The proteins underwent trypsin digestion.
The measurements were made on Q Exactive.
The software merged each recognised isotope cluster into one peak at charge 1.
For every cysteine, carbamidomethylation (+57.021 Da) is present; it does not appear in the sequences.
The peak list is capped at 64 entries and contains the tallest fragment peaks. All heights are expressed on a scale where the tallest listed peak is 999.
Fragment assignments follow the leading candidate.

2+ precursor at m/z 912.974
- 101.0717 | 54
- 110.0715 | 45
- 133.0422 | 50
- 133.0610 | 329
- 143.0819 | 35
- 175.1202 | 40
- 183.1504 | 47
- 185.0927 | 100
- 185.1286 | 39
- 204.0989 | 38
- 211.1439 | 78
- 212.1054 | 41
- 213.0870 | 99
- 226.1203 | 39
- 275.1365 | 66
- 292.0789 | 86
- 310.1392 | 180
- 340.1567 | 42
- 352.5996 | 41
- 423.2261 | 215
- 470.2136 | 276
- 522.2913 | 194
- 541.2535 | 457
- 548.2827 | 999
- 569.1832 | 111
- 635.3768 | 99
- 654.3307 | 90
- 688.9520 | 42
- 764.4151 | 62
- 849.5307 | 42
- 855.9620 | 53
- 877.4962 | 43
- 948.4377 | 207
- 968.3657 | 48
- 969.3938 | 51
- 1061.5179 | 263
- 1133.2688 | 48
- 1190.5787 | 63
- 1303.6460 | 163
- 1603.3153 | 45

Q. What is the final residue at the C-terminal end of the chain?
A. R, arginine.

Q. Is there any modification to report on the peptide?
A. No modifications to list.

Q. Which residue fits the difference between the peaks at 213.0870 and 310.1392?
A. The difference is 97.0522, which corresponds to proline (P), residue mass 97.0528.

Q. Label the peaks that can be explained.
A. 175.1202 [y1], 183.1504 [internal PI-28], 185.0927 [a2], 211.1439 [internal PI], 213.0870 [b2], 310.1392 [b3], 423.2261 [b4], 522.2913 [b5], 548.2827 [y4], 635.3768 [b6], 764.4151 [b7], 877.4962 [b8], 948.4377 [y8], 1061.5179 [y9], 1190.5787 [y10], 1303.6460 [y11]

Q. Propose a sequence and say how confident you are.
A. DPPIVLELGEVDPFER
How sure: confident, 99%

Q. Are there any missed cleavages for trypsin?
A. Missed sites: 0.